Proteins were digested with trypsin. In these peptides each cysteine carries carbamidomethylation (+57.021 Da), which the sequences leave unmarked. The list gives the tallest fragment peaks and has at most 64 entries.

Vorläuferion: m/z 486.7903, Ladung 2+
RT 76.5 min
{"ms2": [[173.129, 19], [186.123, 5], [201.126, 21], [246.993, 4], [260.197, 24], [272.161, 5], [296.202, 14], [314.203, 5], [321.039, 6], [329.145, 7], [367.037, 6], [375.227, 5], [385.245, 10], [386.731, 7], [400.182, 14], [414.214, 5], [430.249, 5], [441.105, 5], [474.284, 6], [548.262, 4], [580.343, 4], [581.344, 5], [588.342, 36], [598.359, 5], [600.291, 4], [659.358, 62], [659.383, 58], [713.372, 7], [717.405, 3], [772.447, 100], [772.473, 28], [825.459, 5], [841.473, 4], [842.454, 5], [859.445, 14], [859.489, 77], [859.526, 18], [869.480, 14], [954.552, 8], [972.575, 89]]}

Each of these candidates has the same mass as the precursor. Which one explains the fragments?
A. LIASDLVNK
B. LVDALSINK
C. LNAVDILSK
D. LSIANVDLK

LSIANVDLK, labeled D. b and y ion matches: 4 for A, 2 for B, 2 for C and 14 for D.

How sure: secure
Marked peaks:
772.447 → y7
972.575 → p
859.489 → y8
659.383 → y6
588.342 → y5
260.197 → y2
201.126 → b2
173.129 → a2
296.202 → b3-H2O
400.182 → internal ANVD
385.245 → b4
329.145 → internal NVD
386.731 → y7 2+
713.372 → b7
474.284 → y4
375.227 → y3
598.359 → b6
314.203 → b3
430.249 → y8 2+
272.161 → internal SIA
842.454 → y8-NH3
841.473 → y8-H2O
580.343 → b6-H2O